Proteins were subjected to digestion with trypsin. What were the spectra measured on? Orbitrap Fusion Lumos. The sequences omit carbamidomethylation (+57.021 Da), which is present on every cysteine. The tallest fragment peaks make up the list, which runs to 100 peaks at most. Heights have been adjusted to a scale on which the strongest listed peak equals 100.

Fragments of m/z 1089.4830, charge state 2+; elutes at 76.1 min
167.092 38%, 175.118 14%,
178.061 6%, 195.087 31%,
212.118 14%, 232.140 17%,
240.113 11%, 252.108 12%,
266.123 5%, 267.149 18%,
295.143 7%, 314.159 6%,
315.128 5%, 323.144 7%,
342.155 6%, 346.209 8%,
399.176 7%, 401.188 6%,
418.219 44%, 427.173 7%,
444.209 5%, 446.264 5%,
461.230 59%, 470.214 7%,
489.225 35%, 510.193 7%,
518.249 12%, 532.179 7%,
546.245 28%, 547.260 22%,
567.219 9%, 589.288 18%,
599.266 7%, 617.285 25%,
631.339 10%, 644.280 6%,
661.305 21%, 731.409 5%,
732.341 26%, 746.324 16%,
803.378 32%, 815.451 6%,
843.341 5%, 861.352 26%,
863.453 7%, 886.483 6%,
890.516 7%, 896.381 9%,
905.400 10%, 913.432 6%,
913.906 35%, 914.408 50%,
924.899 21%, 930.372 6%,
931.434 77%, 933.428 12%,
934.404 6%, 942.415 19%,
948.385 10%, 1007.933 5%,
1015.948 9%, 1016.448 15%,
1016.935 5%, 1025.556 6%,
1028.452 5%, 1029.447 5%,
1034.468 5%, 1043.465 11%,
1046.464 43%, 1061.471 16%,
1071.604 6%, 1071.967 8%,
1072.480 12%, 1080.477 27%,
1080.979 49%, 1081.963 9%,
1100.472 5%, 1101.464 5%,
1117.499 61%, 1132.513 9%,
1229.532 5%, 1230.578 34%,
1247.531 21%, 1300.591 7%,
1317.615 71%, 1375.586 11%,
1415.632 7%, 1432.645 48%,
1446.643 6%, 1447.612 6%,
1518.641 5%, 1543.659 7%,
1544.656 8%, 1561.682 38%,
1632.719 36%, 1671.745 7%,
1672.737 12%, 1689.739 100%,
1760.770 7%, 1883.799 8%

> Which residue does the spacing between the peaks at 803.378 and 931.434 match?
Gap 128.056: glutamine (Q), residue mass 128.059.

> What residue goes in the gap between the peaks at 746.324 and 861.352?
The gap equals 115.028 and corresponds to aspartate (D), which has a residue mass of 115.027.

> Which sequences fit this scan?
* FFGHGAEDSLADQAANEWGR [0.99]

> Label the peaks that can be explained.
167.092: int(GH-28), 175.118: y1, 195.087: int(GH), 232.140: y2, 252.108: int(GHG), 266.123: int(HGA), 267.149: a2, 295.143: b2, 315.128: int(ADQ), 323.144: int(GHGA), 342.155: int(FGH), 399.176: int(FGHG), 401.188: y3-17, 418.219: y3, 461.230: a4, 489.225: b4, 518.249: a5, 546.245: b5, 547.260: y4, 589.288: a6, 599.266: b6-18, 617.285: b6, 644.280: y5-17, 661.305: y5, 732.341: y6, 746.324: b7, 803.378: y7, 843.341: b8-18, 861.352: b8, 905.400: y17-17^2+, 913.432: y8-18, 913.906: y17^2+, 914.408: y8-17, 930.372: b9-18, 931.434: y8, 942.415: y18^2+, 948.385: b9, 1015.948: y19^2+, 1016.448: y19^2+ iso1, 1028.452: y9-18, 1029.447: y9-17, 1043.465: b10-18, 1046.464: y9, 1061.471: b10, 1080.477: parent-18^2+, 1080.979: parent-17^2+, 1100.472: y10-17, 1117.499: y10, 1132.513: b11, 1229.532: b12-18, 1230.578: y11, 1247.531: b12, 1300.591: y12-17, 1317.615: y12, 1375.586: b13, 1432.645: y13, 1544.656: y14-17, 1561.682: y14, 1632.719: y15, 1671.745: y16-18, 1672.737: y16-18 iso1, 1689.739: y16

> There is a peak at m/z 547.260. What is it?
Peak at m/z 547.260, assigned y4: the last 4 residues (EWGR), charge 1+.

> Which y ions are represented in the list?
y1, y2, y3, y4, y5, y6, y7, y8, y9, y10, y11, y12, y13, y14, y15, y16, y17, y18 and y19.

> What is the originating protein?
Serum amyloid A-1 protein (SAA1, P0DJI8), residues 86 to 105.